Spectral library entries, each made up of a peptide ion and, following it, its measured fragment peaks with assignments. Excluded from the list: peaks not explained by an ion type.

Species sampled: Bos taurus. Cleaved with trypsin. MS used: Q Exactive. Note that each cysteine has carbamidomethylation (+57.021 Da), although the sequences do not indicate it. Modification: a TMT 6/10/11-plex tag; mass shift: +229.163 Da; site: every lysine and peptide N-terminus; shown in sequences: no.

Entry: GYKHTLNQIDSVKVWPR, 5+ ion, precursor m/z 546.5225
101.07	139	Imm-Q
110.07	999	Imm-H
136.08	145	Imm-Y
159.09	173	Imm-W
175.12	140	y1
230.17	504	cleaved tag
239.11	54	internal HT
243.11	77	internal NQ
255.15	125	y2-NH3
272.17	149	y2
287.19	41	b1
315.53	242	b4 3+
349.21	353	b5 3+
386.90	81	b6 3+
404.26	695	b3 2+
424.92	185	b7 3+
457.79	96	y5 2+
458.25	44	y3
467.61	169	b8 3+
472.79	542	b4 2+
507.33	58	y6 2+
514.31	125	b5-H2O 2+
523.31	245	b5 2+
543.12	48	precursor-NH3 5+
543.32	43	precursor-NH3 5+ isotope
543.52	44	precursor-NH3 5+ 2nd isotope
550.84	508	y7 2+
557.32	61	y4
579.86	135	b6 2+
608.36	842	y8 2+
636.88	288	b7 2+
659.39	65	internal DSVK
664.90	332	y9 2+
692.40	62	b8-NH3 2+
700.90	109	b8 2+
720.41	127	y10-NH3 2+
728.93	122	y10 2+
777.43	55	y11-NH3 2+
785.95	173	y11 2+
Certainty: 0.99

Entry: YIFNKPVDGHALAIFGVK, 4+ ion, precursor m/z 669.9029
110.07	999	Imm-H
120.08	254	Imm-F
136.08	97	Imm-Y
157.13	39	internal AL-CO
167.09	93	internal GH-CO
169.13	22	internal PV-CO
185.13	45	internal AL
195.09	30	internal GH
197.13	12	internal PV
205.10	16	internal FG
209.10	13	internal HA
230.17	307	cleaved tag
256.17	20	internal ALA
266.13	27	internal GHA
312.16	28	internal PVD
365.24	13	a1
369.18	23	internal PVDG
376.28	311	y1
393.23	54	b1
475.35	112	y2
506.32	56	b2
532.37	378	y3
543.98	339	b10 3+
562.85	325	b5 2+
567.66	344	b11 3+
605.35	124	b12 3+
629.03	117	b13 3+
653.39	20	b3
660.91	81	b7 2+
679.44	407	y4
718.42	303	b8 2+
746.93	609	b9 2+
767.43	20	b4
792.52	124	y5
815.46	76	b10 2+
850.98	55	b11 2+
863.56	106	y6
943.05	17	b13 2+
943.54	31	b13 2+ isotope
976.64	39	y7
1047.67	13	y8
Certainty: 0.99

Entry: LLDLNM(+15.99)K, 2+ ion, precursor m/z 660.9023
230.17	999	cleaved tag
315.26	147	a1
343.25	198	b1
376.28	247	y1
428.34	16	a2
456.34	72	b2
571.37	264	b3
573.35	26	y3-CH4SO
637.35	106	y3
651.89	15	precursor-H2O 2+
684.45	38	b4
750.44	135	y4
865.46	72	y5
978.55	103	y6
Certainty: 0.99

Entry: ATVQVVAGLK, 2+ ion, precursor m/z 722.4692
101.07	75	Imm-Q
173.13	20	internal TV-CO
183.11	20	internal TV-H2O
200.14	19	internal VQ-CO
201.12	26	internal TV
228.13	49	internal VQ
230.17	999	cleaved tag
273.21	131	a1
301.21	237	b1
327.20	18	internal VQV
329.18	36	internal TVQ
374.26	53	a2
376.28	385	y1
384.24	26	b2-H2O
402.26	247	b2
473.33	178	a3
489.36	67	y2
501.32	172	b3
546.38	189	y3
601.39	49	a4
617.42	224	y4
629.38	339	b4
700.45	62	a5
713.96	56	precursor-NH3 2+
716.49	184	y5
728.45	213	b5
815.56	96	y6
827.52	149	b6
898.56	89	b7
926.59	25	y7-NH3
943.62	87	y7
955.57	73	b8
1042.68	44	y8
1068.67	32	b9
1143.73	50	y9
Certainty: 0.99

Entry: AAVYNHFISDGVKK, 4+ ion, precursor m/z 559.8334
110.07	999	Imm-H
120.08	156	Imm-F
136.08	132	Imm-Y
224.12	16	internal NH-CO
230.17	325	cleaved tag
252.11	17	internal NH
257.14	25	internal HF-CO
273.21	17	a1
285.14	26	internal HF
301.21	38	b1
344.25	21	a2
372.25	114	b2
376.28	77	y1
434.24	13	b6-H2O 2+
434.73	64	b6-NH3 2+
443.24	115	b6 2+
443.32	31	a3
445.32	202	y4 2+
471.31	205	b3
496.97	15	y9 3+
508.26	16	b7-NH3 2+
516.78	22	b7 2+
546.35	195	y6 2+
555.58	17	precursor-NH3 4+
555.83	33	precursor-NH3 4+ isotope
602.89	254	y7 2+
606.38	18	a4
634.38	133	b4
676.42	134	y8 2+
720.43	36	a5
744.95	14	y9 2+
748.42	303	b5
868.46	28	b6-NH3
885.47	14	b6
Certainty: 0.99